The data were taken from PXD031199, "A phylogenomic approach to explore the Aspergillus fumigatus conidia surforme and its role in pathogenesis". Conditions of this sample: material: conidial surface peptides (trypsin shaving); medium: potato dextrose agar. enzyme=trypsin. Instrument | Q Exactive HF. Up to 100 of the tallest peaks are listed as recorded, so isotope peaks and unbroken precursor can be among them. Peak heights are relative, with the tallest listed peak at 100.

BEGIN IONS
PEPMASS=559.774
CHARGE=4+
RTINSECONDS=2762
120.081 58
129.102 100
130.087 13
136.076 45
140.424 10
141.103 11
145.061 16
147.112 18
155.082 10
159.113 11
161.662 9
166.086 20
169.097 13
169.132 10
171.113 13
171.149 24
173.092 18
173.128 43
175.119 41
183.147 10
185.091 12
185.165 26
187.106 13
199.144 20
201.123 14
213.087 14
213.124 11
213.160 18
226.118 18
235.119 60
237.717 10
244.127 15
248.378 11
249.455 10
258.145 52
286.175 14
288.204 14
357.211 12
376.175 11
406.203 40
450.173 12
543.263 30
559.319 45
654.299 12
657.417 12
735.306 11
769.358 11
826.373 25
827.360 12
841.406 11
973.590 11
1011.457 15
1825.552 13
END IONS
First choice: SGLVVSLPHGYDGQGPEHSSGR
Probability correct: 90%
Molecular formula: C95H146N30O33 | Theoretical neutral mass: 2235.0669 Da | Matched intensity: 29% | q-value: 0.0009 | Observed mass: 2235.067 Da | Order taken from the database: S1-G2, V5-D12, G13-Q14, P16-E17, S19-G21
Interpreted peaks: 175.119 -> y1, 406.203 -> y4, 543.263 -> y5, 769.358 -> y7, 826.373 -> y8, 1011.457 -> y10, 145.061 -> b2, 258.145 -> b3, 357.211 -> b4, 654.299 -> y6-H2O, 376.175 -> y7-H2O++, 286.175 -> int VVS, 136.076 -> Y immonium